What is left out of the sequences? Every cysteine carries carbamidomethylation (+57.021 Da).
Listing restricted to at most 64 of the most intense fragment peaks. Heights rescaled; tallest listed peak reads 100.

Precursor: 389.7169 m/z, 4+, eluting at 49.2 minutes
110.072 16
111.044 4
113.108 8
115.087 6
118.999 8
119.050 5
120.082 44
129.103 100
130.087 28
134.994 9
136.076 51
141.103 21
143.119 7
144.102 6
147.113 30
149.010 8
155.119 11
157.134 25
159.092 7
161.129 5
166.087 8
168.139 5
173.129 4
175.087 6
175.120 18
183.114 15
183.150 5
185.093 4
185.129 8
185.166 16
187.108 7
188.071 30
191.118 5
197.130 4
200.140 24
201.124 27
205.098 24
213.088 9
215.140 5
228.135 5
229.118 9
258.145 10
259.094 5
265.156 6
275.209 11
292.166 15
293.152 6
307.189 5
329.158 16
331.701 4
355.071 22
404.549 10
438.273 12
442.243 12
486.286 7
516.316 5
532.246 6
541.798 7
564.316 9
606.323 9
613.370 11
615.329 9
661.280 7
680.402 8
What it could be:
1. NIVEEYKEIYKK	firm
Modified residues: none
Molecular formula: C72H114N16O22
Share of listed intensity explained: 36%
Cleavages seen: 7 of 11
Protein match: Pyruvate, phosphate dikinase (ppsA, Q1Q177)
Protein positions: 183-194
Organism: Kuenenia stuttgartiensis
Observed mass: 1554.838 Da
Order not fixed by the main ion series: N1-I2, Y6-K7, E8-I9
Peak annotations: 129.103 -> y_1-H2O, 136.076 -> imm. Y, 147.113 -> y_1, 130.087 -> y_1-NH3, 200.140 -> a_2, 438.273 -> y_3, 275.209 -> y_2, 615.329 -> y_9(2+), 606.323 -> y_9-H2O(2+), 680.402 -> y_5, 541.798 -> y_8-H2O(2+), 486.286 -> y_7(2+), 228.135 -> b_2, 331.701 -> y_5-H2O(2+)

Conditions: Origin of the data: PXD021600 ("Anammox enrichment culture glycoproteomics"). Organisms in this study: Candidatus Kuenenia stuttgartensis and Candidatus Brocadia sapporoensis. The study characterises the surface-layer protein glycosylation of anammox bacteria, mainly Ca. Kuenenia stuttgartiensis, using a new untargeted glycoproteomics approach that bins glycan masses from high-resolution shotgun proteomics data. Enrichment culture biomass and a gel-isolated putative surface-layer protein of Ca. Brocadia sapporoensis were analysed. Conditions of this sample: material: enrichment culture biomass. Cleavage enzyme: trypsin. Fragmentation by HCD; spectra measured on Q Exactive.